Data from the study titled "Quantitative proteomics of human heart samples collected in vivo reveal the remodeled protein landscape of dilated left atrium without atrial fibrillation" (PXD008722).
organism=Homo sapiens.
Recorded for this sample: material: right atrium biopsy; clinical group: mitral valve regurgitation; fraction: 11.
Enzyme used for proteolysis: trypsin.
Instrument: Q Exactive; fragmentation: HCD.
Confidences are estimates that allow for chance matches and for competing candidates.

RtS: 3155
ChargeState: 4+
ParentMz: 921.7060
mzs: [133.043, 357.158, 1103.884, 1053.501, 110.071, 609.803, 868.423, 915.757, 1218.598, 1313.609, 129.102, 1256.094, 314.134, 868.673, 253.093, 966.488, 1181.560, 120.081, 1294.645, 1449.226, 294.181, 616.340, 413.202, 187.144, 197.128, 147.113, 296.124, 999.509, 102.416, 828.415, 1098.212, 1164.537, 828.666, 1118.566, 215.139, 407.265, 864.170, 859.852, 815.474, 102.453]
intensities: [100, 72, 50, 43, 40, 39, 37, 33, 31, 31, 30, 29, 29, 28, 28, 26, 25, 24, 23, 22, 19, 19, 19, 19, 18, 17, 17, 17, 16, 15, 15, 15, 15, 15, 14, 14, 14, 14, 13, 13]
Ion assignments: 133.043: Imm-C(cam), 357.158: b3-H2O, 1103.884: y29³⁺, 1053.501: y9, 129.102: y1-H2O, 314.134: internal PSE, 966.488: y25³⁺, 1181.560: y10, 120.081: Imm-F, 1294.645: y11, 1449.226: y25²⁺, 294.181: y2, 413.202: internal PSEV, 187.144: a2, 197.128: b2-H2O, 147.113: y1, 296.124: internal PSE-H2O, 999.509: y26³⁺, 1164.537: y10-NH3, 215.139: b2, 407.265: y3
Top hit: LTC(cam)PSEVSGTILQEREFEANKLQGMQQSDLFK (good, 90%)
Modifications: carbamidomethylation on C3 | Monoisotopic mass: 3682.7971 Da | Intensity explained: 58% | Protein's organism: Homo sapiens | Residues whose order the peaks leave open: L1-T2, P4-E6, S8-K21, G24-D29